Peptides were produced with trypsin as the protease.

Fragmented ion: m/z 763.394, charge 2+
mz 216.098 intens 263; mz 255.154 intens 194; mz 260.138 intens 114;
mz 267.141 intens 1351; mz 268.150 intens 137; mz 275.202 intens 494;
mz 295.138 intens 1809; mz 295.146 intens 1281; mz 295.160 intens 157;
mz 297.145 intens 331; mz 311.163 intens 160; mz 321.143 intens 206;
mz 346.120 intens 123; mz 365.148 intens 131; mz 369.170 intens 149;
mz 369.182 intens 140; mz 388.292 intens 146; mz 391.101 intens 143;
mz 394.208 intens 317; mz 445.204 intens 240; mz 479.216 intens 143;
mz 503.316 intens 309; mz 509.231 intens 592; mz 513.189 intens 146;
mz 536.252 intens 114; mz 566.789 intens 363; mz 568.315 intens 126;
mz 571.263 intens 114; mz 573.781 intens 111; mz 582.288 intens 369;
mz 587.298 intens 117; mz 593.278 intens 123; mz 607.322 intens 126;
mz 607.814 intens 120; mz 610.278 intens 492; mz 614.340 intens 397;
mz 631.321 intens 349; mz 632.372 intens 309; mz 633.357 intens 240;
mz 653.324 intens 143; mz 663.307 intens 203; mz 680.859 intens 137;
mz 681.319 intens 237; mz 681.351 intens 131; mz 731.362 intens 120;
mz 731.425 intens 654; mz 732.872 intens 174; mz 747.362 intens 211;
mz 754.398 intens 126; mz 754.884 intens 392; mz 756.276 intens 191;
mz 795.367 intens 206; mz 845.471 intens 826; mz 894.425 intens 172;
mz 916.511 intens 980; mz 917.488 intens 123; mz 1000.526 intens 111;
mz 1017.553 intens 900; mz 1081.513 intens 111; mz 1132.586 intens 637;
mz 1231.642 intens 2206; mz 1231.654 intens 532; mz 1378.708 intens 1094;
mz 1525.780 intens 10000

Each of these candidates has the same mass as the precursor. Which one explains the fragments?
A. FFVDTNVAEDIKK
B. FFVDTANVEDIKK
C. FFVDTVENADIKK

Pick B, FFVDTANVEDIKK. In terms of matched b and y ions, the counts are 14 for A, 18 for B and 12 for C.

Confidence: very high, 99%
Marked peaks: 1525.780 precursor, 295.146 b2, 1378.708 y12, 916.511 y8, 1017.553 y9, 845.471 y7, 731.425 y6, 1132.586 y10, 509.231 b4, 1231.654 y11, 275.202 y2, 610.278 b5, 614.340 y5-H2O, 754.884 precursor-NH3²⁺, 582.288 a5, 566.789 y10²⁺, 394.208 b3, 503.316 y4, 632.372 y5, 681.319 b6, 795.367 b7, 663.307 b6-H2O, 894.425 b8, 388.292 y3, 653.324 a6, 680.859 y12-H2O²⁺, 681.351 b12-H2O²⁺, 607.322 y11-H2O²⁺, 754.398 precursor-H2O²⁺, 607.814 y11-NH3²⁺, 1000.526 y9-NH3